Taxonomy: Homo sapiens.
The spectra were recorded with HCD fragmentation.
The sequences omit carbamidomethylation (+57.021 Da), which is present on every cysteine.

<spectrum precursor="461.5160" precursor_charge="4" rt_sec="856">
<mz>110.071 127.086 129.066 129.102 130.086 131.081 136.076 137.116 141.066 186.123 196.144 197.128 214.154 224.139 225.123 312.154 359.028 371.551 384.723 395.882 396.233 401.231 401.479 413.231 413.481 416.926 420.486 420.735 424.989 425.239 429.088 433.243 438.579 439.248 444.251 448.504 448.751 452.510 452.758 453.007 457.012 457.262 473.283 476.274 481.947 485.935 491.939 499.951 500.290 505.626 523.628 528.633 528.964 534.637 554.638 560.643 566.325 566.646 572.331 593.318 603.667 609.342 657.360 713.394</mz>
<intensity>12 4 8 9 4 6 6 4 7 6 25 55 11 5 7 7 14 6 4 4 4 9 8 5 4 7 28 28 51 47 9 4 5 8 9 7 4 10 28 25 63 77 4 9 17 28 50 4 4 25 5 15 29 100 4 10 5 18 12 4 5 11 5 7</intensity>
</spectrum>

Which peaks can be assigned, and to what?
713.394 y(6)
444.251 y(11) 3+
481.947 y(12) 3+ +L
505.626 y(13) 3+ +A
534.637 y(14) 3+ +S
401.231 y(14) 4+
572.331 y(15) 3+ +L
439.248 b(8) 2+
129.102 y(1)-H2O
130.086 y(1)-NH3
657.360 y(11)-NH3 2+
224.139 b(2)-H2O
225.123 b(2)-NH3
312.154 b(3)-NH3
214.154 a(2)
457.012 precursor-H2O 4+
457.262 precursor-NH3 4+
110.071 immonium H
401.479 y(14) 4+ iso1

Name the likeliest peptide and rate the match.
QLSALHRAPRPTRPDK (very strong, 99%)